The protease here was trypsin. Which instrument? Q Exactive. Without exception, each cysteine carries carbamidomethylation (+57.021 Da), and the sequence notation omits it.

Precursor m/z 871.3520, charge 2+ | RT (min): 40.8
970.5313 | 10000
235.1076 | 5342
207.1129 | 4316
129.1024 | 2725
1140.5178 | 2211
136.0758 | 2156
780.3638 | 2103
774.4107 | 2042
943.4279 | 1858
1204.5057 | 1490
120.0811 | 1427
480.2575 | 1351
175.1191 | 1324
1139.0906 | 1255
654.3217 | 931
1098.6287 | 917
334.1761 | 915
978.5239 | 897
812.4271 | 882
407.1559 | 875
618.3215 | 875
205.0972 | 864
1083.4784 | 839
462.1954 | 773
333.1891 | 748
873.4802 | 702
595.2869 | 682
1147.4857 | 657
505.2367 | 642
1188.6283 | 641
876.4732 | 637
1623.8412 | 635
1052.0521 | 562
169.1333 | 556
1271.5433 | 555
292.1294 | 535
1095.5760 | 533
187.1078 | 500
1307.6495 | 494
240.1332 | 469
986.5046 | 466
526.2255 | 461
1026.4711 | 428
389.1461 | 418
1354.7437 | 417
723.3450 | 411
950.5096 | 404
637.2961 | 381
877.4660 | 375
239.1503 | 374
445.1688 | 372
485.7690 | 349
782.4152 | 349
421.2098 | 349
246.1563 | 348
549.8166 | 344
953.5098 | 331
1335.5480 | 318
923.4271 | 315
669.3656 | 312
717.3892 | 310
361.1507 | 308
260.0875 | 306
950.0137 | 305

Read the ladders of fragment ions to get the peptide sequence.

The uncharged mass of the precursor at m/z 871.3520 (2+) is 1740.689 Da.

y series, C-terminal residue first, counted from water plus a proton (19.018):
y1 175.1191: +156.1013 = R
y2 246.1563: +71.0372 = A
y3 333.1891: +87.0328 = S
y4 480.2575: +147.0684 = F
y5 595.2869: +115.0294 = D
y6 723.3450: +128.0581 = Q
y7 780.3638: +57.0188 = G
y8 943.4279: +163.0641 = Y
y10 1147.4857: +204.0578 = tentatively G + M(+15.99), order unknown
y11 1204.5057: +57.0200 = G
y12 1335.5480: +131.0423 = M
Step from the final y ion to the whole peptide (MH+): 406.15 = an unread stretch

b fragments, read from the N-terminus, starting with one proton (1.007):
b2 205.0972: +204.0899 = tentatively F + G, order unknown
b3 292.1294: +87.0322 = S
b4 407.1559: +115.0265 = D

These singly charged ions give only part of the sequence: [204.0899]SDMG[204.0578]YGQDFSAR.

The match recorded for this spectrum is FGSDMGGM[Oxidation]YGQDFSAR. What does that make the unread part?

The gap of 204.0899 is FG, calculated 204.090.
The gap of 204.0578 is GM[Oxidation], calculated 204.057.
Peptide mass: 1740.687 Da (calculated).

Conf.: 99%
Annotation: imm F at 120.0811, imm Y at 136.0758, y1 at 175.1191, b2 at 205.0972, y2 at 246.1563, int(GSD) at 260.0875, b3 at 292.1294, y3 at 333.1891, b4-18 at 389.1461, b4 at 407.1559, y4 at 480.2575, y5 at 595.2869, y6 at 723.3450, y7 at 780.3638, y8 at 943.4279, y9-64 at 1026.4711, y10 at 1147.4857, y11 at 1204.5057, y12-64 at 1271.5433, y12 at 1335.5480
Likely also present: AYVSSFGFKGPDQQKPVGVLSGGER, 3+, precursor 870.78. Ions: b2 at 235.1076, b3 at 334.1761, b4 at 421.2098, y5 at 505.2367, y6 at 618.3215, y7 at 717.3892, y8 at 774.4107, y9 at 873.4802, y10 at 970.5313, y11 at 1098.6287, y13 at 1354.7437, y16 at 1623.8412